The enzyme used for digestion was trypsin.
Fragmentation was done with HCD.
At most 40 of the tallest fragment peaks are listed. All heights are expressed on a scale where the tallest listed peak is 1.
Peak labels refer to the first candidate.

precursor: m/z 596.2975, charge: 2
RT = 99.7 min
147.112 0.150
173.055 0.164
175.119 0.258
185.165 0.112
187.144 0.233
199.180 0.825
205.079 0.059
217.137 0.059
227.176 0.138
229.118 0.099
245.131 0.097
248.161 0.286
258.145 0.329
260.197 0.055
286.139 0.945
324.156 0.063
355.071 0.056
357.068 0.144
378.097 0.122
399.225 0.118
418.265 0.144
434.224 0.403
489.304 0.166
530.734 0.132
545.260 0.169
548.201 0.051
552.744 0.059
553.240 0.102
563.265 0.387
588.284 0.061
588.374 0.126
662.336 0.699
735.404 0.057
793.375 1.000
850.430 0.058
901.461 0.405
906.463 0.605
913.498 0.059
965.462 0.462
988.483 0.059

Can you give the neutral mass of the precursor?
Result 1190.580 Da; calc: (m/z − 1.00728) × 2.

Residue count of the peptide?
Residue count: 11.

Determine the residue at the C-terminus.
Lysine, i.e. K.

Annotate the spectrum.
147.112 = y1; 173.055 = b2; 199.180 = int. LL-28; 217.137 = int. LM-28; 227.176 = int. LL; 229.118 = int. VE; 245.131 = int. LM; 248.161 = y2; 258.145 = a3; 286.139 = b3; 399.225 = b4; 434.224 = y4; 545.260 = y5-18; 563.265 = y5; 662.336 = y6; 793.375 = y7; 906.463 = y8

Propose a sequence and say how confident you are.
1) N(deam)GLLMVEGETK	98%